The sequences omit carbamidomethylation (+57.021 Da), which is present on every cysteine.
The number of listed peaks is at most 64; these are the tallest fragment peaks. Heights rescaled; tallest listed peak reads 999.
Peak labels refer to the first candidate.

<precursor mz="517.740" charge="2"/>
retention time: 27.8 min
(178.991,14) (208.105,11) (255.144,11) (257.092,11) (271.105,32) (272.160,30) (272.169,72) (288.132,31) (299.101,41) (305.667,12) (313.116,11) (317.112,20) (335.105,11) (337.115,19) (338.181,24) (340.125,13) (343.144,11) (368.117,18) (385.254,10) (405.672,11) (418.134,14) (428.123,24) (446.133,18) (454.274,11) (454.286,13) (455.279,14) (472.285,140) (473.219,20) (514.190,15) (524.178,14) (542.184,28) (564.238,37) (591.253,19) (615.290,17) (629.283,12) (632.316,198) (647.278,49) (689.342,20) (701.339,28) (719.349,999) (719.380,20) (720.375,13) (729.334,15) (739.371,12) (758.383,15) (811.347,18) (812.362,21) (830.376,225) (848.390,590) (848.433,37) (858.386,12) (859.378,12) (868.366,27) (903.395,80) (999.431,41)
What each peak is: y2 272.169, y3 385.254, y4 472.285, y5 632.316, y6 719.349, y7 848.390, y2-NH3 255.144, y4-H2O 454.274, y5-NH3 615.290, y6-H2O 701.339, y7-H2O 830.376, a2 288.132
Suggested sequence: WESCSIPR (confidence 99%)
PTMs: only the fixed ones; Elemental formula: C44H67N13O14S; Backbone bonds with an ion: 6 of 7; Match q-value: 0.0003; Precursor neutral mass: 1033.465 Da; Order taken from the database: P7-R8

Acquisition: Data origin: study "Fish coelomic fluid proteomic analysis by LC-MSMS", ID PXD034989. Proteolytic enzyme: trypsin. Measurements were performed with timsTOF Pro as the instrument.